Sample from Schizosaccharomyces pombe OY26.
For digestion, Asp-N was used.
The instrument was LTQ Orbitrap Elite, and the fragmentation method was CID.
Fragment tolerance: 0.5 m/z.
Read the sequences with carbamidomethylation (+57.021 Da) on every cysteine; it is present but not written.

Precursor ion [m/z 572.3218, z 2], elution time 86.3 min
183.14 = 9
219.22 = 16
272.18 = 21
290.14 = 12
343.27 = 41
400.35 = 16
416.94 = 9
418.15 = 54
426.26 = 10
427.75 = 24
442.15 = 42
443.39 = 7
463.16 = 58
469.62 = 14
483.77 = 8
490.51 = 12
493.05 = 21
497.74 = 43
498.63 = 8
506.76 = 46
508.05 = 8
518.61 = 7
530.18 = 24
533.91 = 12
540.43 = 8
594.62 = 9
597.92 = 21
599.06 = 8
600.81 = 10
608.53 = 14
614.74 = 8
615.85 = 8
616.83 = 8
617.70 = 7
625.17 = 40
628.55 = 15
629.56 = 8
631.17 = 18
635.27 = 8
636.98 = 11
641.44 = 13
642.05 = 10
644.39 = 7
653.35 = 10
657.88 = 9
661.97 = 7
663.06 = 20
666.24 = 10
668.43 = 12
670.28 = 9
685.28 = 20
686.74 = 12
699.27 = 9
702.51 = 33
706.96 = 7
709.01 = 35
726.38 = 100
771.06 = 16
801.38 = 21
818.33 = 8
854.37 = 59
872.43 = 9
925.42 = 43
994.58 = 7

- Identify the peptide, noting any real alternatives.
  (+42.01)-SAAAVKGVQASL 99%

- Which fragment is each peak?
  219.22: y2, 272.18: b3 or y3-H2O, 290.14: y3, 418.15: y4, 427.75: b9(2+) or y9-H2O(2+), 442.15: b5, 506.76: b11(2+), 702.51: y7, 726.38: b8, 801.38: y8, 854.37: b9, 872.43: y9, 925.42: b10, 994.58: b11-H2O

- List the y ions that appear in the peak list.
  y2, y3, y4, y7, y8 and y9.